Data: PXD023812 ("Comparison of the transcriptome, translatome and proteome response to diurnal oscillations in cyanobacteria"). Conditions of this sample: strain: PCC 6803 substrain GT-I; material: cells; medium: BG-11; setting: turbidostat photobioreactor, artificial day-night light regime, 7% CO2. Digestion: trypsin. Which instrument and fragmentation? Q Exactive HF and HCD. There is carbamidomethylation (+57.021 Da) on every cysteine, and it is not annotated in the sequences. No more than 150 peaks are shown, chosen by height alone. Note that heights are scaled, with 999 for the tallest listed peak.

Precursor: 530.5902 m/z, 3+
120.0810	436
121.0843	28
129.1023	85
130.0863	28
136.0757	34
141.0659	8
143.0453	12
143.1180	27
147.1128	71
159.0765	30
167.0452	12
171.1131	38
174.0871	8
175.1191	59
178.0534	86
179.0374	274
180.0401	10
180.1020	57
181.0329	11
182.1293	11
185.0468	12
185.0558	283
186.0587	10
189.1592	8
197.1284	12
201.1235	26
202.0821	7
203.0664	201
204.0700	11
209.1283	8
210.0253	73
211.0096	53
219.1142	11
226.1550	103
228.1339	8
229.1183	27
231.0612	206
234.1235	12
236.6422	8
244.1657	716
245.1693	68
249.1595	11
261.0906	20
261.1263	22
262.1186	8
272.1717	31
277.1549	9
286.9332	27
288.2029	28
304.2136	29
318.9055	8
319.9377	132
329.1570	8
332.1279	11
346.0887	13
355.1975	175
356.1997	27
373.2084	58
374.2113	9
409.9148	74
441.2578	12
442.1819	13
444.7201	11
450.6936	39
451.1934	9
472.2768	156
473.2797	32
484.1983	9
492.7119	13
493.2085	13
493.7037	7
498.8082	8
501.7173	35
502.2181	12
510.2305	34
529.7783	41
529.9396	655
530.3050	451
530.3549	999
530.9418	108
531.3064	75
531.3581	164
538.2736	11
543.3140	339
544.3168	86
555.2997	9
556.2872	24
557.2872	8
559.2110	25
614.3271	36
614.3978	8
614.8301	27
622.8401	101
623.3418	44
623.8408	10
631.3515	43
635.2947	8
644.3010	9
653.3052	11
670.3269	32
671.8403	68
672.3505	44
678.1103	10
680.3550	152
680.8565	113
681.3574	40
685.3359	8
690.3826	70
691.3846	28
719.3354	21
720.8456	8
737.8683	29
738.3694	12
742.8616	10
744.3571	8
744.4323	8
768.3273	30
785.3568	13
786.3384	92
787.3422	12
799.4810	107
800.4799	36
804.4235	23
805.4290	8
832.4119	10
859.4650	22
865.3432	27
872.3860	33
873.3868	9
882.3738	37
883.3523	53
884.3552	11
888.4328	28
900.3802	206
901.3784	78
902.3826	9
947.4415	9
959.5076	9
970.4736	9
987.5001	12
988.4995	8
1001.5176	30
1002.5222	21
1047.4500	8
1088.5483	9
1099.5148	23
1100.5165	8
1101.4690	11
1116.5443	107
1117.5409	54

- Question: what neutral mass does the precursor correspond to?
  Multiplying (m/z − 1.00728) by 3 gives a neutral mass of 1588.749 Da.

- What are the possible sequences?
  #1 DDDGRLNNFAVEPK (0.99)

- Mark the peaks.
  immonium F 120.0810, immonium F M+1 121.0843, y1-H2O 129.1023, y1-NH3 130.0863, int AV-CO 143.1180, y1 147.1128, int AV 171.1131, int VE-CO 201.1235, a2 203.0664, a2 M+1 204.0700, int FA 219.1142, y2-H2O 226.1550, int LN 228.1339, int VE 229.1183, b2 231.0612, int NF-CO 234.1235, y4++ 236.6422, y2 244.1657, y2 M+1 245.1693, int NF 262.1186, int DGR 329.1570, b3 346.0887, y3-H2O 355.1975, y3-H2O M+1 356.1997, y3 373.2084, y3 M+1 374.2113, int GRLN 441.2578, b8-NH3++ 442.1819, b8++ 450.6936, b8++ M+1 451.1934, y4 472.2768, y4 M+1 473.2797, y5 543.3140, y5 M+1 544.3168, b5 559.2110, y11-NH3++ 614.3271, y11-NH3++ M+1 614.8301, y11++ 622.8401, y11++ M+1 623.3418, y11++ M+2 623.8408, y12-NH3++ 671.8403, y12++ 680.3550, y12++ M+1 680.8565, y12++ M+2 681.3574, y6 690.3826, y6 M+1 691.3846, y13++ 737.8683, y13++ M+1 738.3694, b7-H2O 768.3273, b7 786.3384, b7 M+1 787.3422, y7 804.4235, y7 M+1 805.4290, a8 872.3860, a8 M+1 873.3868, b8-H2O 882.3738, b8-NH3 883.3523, b8-NH3 M+1 884.3552, b8 900.3802, b8 M+1 901.3784, b8 M+2 902.3826, b9 1047.4500, b10-NH3 1101.4690